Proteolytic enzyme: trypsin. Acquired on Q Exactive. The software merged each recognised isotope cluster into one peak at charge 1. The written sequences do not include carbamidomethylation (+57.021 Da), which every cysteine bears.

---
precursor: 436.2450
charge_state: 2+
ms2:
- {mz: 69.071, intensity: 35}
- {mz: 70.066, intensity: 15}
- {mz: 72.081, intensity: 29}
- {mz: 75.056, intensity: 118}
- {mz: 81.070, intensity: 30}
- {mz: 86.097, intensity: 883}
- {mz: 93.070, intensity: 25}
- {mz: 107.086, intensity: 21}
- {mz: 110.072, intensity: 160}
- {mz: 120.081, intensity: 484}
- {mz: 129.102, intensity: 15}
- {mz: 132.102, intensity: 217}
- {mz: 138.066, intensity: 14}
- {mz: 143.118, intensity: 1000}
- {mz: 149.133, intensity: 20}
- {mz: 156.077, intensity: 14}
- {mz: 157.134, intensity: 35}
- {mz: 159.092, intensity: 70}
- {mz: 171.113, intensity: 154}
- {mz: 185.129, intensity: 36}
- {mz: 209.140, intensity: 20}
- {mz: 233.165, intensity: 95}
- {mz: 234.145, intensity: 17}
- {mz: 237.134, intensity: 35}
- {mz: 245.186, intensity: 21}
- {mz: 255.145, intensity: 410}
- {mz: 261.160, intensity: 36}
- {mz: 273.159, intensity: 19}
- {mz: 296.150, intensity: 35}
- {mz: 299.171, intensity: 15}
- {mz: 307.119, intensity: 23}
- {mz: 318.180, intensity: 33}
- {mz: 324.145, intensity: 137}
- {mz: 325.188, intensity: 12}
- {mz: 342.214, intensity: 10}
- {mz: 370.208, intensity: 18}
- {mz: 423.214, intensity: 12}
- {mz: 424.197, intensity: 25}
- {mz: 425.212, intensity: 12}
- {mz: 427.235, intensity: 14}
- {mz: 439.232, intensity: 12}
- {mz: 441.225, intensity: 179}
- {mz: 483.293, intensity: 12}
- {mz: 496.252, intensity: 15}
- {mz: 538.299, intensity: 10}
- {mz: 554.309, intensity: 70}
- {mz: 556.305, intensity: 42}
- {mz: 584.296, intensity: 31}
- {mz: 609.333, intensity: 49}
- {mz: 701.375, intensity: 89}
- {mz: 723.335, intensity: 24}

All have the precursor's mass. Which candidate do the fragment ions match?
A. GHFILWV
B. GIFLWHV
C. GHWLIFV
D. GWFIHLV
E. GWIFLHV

Candidate B.

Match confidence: 0.90
Peak labels: 72.081 [immonium V] | 86.097 [immonium L/I] | 110.072 [immonium H] | 120.081 [immonium F] | 143.118 [a2] | 159.092 [immonium W] | 171.113 [b2] | 233.165 [int(IF-CO)] | 237.134 [y2-H2O] | 255.145 [y2] | 261.160 [int(IF)] | 296.150 [int(WH-CO)] | 318.180 [b3] | 324.145 [int(WH)] | 423.214 [y3-H2O] | 427.235 [precursor-H2O²⁺] | 441.225 [y3] | 554.309 [y4] | 584.296 [int(FLWH)] | 701.375 [y5]